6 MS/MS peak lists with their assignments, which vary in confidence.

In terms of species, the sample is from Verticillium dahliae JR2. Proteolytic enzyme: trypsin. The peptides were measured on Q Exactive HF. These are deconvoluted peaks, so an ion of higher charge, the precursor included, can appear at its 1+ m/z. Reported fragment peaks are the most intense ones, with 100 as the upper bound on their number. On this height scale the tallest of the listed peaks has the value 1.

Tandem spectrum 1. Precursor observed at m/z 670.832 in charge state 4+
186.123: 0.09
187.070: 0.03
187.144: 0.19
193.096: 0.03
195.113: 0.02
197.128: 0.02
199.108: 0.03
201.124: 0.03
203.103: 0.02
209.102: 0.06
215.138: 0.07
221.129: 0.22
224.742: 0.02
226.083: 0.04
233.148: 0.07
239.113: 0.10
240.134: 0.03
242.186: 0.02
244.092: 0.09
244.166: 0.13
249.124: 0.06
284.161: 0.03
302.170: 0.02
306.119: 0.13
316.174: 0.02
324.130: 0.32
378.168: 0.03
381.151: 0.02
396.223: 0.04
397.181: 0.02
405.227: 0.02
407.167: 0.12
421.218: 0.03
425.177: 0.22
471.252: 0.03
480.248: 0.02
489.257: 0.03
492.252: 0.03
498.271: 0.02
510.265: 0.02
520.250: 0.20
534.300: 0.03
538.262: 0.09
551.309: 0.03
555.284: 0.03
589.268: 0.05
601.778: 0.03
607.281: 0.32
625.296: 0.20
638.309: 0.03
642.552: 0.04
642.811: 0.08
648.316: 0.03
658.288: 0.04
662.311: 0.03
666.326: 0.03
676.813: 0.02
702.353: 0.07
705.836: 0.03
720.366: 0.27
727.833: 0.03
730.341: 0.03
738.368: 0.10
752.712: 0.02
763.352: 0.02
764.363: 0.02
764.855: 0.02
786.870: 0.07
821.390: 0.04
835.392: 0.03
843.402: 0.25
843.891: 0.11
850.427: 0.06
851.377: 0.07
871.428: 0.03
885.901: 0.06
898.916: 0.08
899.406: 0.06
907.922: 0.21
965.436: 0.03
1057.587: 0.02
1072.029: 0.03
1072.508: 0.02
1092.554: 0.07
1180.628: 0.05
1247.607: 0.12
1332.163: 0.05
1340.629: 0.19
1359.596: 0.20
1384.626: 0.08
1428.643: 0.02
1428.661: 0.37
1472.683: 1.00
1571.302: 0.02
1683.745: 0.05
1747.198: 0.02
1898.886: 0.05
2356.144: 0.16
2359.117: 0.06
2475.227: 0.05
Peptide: DAHTISLKENVPETVTPLAYETTI plus a potassium ion in place of a proton (+37.956 Da), site not determined, probability 40%
Identified fragments: y2 = 233.148 | y19^2 = 1072.029 | y22^2 = 1247.607 | b2 = 187.070 | b3 = 324.130 | b4 = 425.177 | b5 = 538.262 | b6 = 625.296 | b7 = 738.368 | b9^2 = 498.271 | b10^2 = 555.284 | b13 = 1472.683 | b23^3 = 850.427 | y2-H2O = 215.138 | b3-H2O = 306.119 | b4-H2O = 407.167 | b5-H2O = 520.250 | b6-H2O = 607.281 | b7-H2O = 720.366 | b9-H2O^2 = 489.257 | b13-H2O^2 = 727.833 | a4 = 397.181 | a5 = 510.265 | precursor-H2O^4 = 666.326 | internal VP = 197.128 | internal TP = 199.108 | internal IS = 201.124 | internal TT = 203.103 | internal AH = 209.102 | internal EN-H2O = 226.083 | internal HT = 239.113 | internal LK = 242.186 | internal EN = 244.092 | internal TIS-H2O = 284.161 | internal TIS = 302.170

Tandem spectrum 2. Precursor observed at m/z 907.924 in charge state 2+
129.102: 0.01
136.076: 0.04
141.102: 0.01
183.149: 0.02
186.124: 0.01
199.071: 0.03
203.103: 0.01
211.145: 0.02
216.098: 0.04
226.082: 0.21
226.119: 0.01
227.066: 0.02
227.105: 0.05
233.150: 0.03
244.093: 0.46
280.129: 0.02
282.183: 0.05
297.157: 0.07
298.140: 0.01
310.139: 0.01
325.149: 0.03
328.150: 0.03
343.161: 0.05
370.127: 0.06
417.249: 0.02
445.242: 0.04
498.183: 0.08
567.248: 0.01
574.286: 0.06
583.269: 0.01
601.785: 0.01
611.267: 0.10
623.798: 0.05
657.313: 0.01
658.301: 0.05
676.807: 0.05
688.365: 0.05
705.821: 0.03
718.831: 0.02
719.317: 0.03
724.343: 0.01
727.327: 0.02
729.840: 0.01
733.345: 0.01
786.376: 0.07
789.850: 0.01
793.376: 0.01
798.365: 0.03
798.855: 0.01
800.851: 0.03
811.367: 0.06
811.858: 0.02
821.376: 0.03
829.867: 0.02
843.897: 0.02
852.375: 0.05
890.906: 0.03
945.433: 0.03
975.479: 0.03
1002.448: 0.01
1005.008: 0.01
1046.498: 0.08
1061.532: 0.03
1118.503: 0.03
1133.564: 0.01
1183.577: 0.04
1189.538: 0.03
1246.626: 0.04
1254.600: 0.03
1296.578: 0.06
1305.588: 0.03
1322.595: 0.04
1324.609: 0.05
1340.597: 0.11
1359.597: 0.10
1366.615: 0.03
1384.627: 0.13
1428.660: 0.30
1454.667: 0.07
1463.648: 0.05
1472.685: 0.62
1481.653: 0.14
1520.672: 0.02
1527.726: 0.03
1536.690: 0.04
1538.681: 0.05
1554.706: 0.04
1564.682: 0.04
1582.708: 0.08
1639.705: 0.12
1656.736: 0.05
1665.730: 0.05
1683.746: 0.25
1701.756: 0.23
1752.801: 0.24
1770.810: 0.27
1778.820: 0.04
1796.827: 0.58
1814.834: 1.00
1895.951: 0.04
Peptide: unknown

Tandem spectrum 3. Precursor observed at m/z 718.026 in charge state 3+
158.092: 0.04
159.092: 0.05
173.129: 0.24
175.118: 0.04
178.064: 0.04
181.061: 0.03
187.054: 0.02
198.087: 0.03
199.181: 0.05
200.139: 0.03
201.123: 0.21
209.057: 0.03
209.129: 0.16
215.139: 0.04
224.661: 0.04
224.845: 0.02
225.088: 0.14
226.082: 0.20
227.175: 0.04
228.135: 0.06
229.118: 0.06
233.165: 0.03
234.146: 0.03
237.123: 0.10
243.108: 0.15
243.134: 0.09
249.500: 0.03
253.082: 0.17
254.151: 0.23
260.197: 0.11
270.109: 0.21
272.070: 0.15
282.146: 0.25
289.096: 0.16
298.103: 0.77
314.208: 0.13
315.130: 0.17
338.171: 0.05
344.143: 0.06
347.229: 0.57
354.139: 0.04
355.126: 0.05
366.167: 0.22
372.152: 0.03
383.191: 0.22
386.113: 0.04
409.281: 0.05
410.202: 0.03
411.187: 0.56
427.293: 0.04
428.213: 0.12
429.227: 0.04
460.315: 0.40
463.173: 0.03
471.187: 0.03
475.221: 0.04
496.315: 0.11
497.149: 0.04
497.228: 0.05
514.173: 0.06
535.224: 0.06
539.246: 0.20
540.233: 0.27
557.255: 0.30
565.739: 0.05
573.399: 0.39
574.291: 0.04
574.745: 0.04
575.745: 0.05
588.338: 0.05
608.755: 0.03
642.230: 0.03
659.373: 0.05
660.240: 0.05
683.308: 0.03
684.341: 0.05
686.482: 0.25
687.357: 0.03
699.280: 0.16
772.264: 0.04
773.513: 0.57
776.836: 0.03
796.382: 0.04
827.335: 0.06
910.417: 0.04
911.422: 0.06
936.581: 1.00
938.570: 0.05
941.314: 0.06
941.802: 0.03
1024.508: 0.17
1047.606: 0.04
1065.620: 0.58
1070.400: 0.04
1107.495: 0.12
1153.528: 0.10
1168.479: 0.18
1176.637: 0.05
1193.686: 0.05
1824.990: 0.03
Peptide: [+57.0215]-QEIEC[+57.0215]QNQEYSLLLSIK, probability 40%; or QE[+57.0215]IEC[+57.0215]QNQEYSLLLSIK, probability 25%
Identified fragments under the best match: y2 = 260.197 | y3 = 347.229 | y4 = 460.315 | y5 = 573.399 | y6 = 686.482 | y7 = 773.513 | y8 = 936.581 | y9 = 1065.620 | y10 = 1193.686 | b2 = 315.130 | b3 = 428.213 | b4 = 557.255 | y9-H2O = 1047.606 | y10-NH3 = 1176.637 | y10-H2O^2 = 588.338 | b2-NH3 = 298.103 | b3-H2O = 410.202 | b3-NH3 = 411.187 | b4-H2O = 539.246 | b4-NH3 = 540.233 | b5-H2O = 699.280 | b6-H2O = 827.335 | a1 = 158.092 | internal SL-CO = 173.129 | internal LL-CO = 199.181 | internal SL = 201.123 | internal EI-CO = 215.139 | internal LL = 227.175 | internal QN = 243.108 | internal EI = 243.134 | internal C[+57.0215]Q = 289.096 | internal SLL = 314.208 | internal NQE-H2O = 354.139 | internal NQE = 372.152 | internal SLLL = 427.293

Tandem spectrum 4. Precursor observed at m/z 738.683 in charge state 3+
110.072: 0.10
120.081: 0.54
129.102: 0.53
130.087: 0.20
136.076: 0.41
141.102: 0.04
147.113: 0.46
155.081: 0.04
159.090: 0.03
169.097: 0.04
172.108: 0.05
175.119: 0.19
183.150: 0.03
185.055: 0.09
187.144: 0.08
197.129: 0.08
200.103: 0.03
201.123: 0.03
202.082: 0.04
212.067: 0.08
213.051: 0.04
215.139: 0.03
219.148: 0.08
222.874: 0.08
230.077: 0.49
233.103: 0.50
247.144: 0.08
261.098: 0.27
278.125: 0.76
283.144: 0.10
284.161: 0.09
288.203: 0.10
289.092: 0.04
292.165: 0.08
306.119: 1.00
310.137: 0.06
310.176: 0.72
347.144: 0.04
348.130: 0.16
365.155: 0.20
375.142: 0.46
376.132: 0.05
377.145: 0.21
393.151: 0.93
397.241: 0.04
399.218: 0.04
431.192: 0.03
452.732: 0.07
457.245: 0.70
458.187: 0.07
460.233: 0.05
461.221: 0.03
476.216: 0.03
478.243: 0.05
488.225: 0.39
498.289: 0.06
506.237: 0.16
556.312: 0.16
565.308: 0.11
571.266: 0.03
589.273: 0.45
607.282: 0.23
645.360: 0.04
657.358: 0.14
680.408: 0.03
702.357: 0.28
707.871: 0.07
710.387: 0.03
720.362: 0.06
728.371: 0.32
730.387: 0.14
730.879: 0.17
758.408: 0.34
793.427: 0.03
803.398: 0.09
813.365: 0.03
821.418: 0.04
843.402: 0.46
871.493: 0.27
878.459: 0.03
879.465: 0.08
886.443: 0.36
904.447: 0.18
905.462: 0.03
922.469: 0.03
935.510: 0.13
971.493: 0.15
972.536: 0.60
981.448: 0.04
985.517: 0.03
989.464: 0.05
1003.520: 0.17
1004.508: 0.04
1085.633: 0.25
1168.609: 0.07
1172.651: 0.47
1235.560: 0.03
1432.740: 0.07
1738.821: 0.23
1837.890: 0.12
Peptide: DNFVITDESTVKDYYNIR with a sodium ion in place of a proton (+21.982 Da); the site is not settled, probability 90%
Identified fragments: y1 = 175.119 | y2 = 288.203 | y4 = 565.308 | y5 = 728.371 | y6 = 843.402 | y7 = 971.493 | y13^2 = 813.365 | y14 = 1738.821 | y15 = 1837.890 | b2 = 230.077 | b3 = 377.145 | b4 = 476.216 | b2-H2O = 212.067 | b2-NH3 = 213.051 | a2 = 202.082 | immonium F = 120.081 | immonium Y = 136.076

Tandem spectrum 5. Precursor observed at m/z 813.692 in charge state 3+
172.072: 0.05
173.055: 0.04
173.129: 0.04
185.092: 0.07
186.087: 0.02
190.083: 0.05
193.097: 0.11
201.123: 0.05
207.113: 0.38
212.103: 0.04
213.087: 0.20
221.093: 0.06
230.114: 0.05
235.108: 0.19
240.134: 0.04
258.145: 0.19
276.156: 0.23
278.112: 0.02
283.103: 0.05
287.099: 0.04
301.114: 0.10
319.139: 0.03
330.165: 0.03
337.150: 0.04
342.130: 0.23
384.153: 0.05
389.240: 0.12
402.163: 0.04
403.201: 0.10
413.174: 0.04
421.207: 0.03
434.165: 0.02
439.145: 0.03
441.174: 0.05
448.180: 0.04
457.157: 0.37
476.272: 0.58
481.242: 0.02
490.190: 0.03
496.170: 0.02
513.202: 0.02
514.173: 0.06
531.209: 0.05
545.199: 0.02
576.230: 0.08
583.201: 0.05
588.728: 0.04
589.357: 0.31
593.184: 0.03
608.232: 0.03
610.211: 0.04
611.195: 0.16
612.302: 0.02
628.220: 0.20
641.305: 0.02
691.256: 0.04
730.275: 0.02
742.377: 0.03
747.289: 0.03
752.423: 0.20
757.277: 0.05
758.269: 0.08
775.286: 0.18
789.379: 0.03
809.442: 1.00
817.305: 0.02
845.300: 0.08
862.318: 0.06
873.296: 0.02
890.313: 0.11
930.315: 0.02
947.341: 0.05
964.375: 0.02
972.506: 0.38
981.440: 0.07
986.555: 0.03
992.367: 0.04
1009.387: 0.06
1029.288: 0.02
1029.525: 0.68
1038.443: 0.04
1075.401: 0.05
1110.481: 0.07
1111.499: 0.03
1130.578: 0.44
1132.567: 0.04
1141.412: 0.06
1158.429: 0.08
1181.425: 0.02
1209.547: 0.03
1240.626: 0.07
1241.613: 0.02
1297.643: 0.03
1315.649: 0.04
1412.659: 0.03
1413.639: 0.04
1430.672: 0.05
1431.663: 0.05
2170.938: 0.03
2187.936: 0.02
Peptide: YAPDEDGNFN[+0.9840]GQTGYGYISIEK, probability 99%
Identified fragments: y2 = 276.156 | y3 = 389.240 | y4 = 476.272 | y5 = 589.357 | y6 = 752.423 | y7 = 809.442 | y8 = 972.506 | y9 = 1029.525 | y10 = 1130.578 | y12 = 1315.649 | y13 = 1430.672 | y14^2 = 789.379 | b2 = 235.108 | b5 = 576.230 | b6 = 691.256 | b8 = 862.318 | b9 = 1009.387 | b11 = 1181.425 | y2-H2O = 258.145 | y11-H2O = 1240.626 | y11-NH3 = 1241.613 | y12-H2O = 1297.643 | y13-H2O = 1412.659 | y13-NH3 = 1413.639 | y20-NH3 = 2187.936 | b7-H2O = 730.275 | b8-NH3 = 845.300 | b9-NH3 = 992.367 | a2 = 207.113 | internal GN = 172.072 | internal DG = 173.055 | internal IS-CO = 173.129 | internal PD-CO = 185.092 | internal GQ = 186.087 | internal GY-CO = 193.097 | internal IS = 201.123 | internal QT-H2O = 212.103 | internal PD = 213.087 | internal GY = 221.093 | internal QT = 230.114 | internal GYG = 278.112 | internal DGN = 287.099 | internal N[+0.9840]GQ = 301.114 | internal GNF = 319.139 | internal SIE = 330.165 | internal PDE = 342.130 | internal YGY = 384.153 | internal N[+0.9840]GQT = 402.163 | internal GYIS = 421.207 | internal DGNF = 434.165 | internal GYGY = 441.174 | internal FN[+0.9840]GQ = 448.180 | internal PDED = 457.157 | internal PDEDGN = 628.220 | y13 13C = 1431.663

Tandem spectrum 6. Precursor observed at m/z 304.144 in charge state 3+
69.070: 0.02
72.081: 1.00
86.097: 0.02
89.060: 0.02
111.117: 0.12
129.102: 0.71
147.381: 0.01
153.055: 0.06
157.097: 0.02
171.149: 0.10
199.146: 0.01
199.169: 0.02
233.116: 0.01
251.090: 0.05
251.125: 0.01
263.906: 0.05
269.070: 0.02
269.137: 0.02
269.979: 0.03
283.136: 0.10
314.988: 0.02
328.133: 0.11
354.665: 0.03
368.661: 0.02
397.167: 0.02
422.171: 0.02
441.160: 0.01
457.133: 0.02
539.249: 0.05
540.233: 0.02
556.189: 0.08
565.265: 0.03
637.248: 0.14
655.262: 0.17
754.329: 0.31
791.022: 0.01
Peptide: GVVVDGLDV with a calcium ion in place of two protons (+37.947 Da) (unlocalised), probability 85%
Identified fragments: y4 = 441.160 | y5 = 556.189 | y6 = 655.262 | y7 = 754.329 | b2 = 157.097 | y6-H2O = 637.248 | a2 = 129.102 | internal VV-CO = 171.149 | internal VV = 199.146 | immonium V = 72.081 | immonium L/I = 86.097